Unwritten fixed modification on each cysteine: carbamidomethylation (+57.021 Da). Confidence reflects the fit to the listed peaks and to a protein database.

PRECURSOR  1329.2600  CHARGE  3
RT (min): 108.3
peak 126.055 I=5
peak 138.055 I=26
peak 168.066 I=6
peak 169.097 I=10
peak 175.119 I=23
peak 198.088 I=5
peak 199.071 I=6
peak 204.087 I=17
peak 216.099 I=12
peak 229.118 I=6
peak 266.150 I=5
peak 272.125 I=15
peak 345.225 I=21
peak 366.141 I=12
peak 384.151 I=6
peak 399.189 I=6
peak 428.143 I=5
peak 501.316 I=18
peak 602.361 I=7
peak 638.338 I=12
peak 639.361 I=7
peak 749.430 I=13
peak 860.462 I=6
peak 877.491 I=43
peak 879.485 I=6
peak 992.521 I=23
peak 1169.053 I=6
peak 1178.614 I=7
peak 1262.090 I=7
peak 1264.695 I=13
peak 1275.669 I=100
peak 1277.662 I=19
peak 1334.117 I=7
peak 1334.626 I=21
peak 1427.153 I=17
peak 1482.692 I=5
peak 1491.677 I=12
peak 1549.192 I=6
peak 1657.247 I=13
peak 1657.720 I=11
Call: GDVEGSQSQDEGEGSGESERGSGSQSSVPSVDQFTGVGIR as its M+1 isotope 85%
Modifications: none
Explained intensity: 71%
Bond coverage: 16 of 39
Species: Homo sapiens
Observed mass: 3984.758 Da (M+1 peak)
Order not fixed by the main ion series: G1-V3, E4-Q9, G12-E13, G14-S15, G16-E17, S18-V28, S30-V31, G36-V37, G38-I39
Matched peaks:
peak 126.055 I=5 [?]
peak 138.055 I=26 [?]
peak 168.066 I=6 [?]
peak 169.097 I=10 [?]
peak 175.119 I=23 [y1]
peak 198.088 I=5 [int. SQ-H2O]
peak 199.071 I=6 [?]
peak 204.087 I=17 [?]
peak 216.099 I=12 [int. SQ]
peak 229.118 I=6 [int. VE]
peak 266.150 I=5 [?]
peak 272.125 I=15 [b3]
peak 345.225 I=21 [y3]
peak 366.141 I=12 [?]
peak 384.151 I=6 [?]
peak 399.189 I=6 [int. PSVD]
peak 428.143 I=5 [?]
peak 501.316 I=18 [y5]
peak 602.361 I=7 [y6]
peak 638.338 I=12 [y12^2]
peak 639.361 I=7 [?]
peak 749.430 I=13 [y7]
peak 860.462 I=6 [y8-NH3]
peak 877.491 I=43 [y8]
peak 879.485 I=6 [?]
peak 992.521 I=23 [y9]
peak 1169.053 I=6 [y23^2]
peak 1178.614 I=7 [y11]
peak 1262.090 I=7 [y25^2]
peak 1264.695 I=13 [?]
peak 1275.669 I=100 [y12]
peak 1277.662 I=19 [?]
peak 1334.117 I=7 [y27^2]
peak 1334.626 I=21 [y27^2+i]
peak 1427.153 I=17 [y29^2]
peak 1482.692 I=5 [y30-H2O^2]
peak 1491.677 I=12 [y30^2]
peak 1549.192 I=6 [y31^2]
peak 1657.247 I=13 [?]
peak 1657.720 I=11 [?]

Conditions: The biological material was derived from Homo sapiens. Sample conditions: material: peripheral blood mononuclear cells; treatment: untreated control; extract: nuclear proteins; method: Q Exactive LC-MS/MS. Cleavage enzyme: trypsin. The experiment used HCD for fragmentation.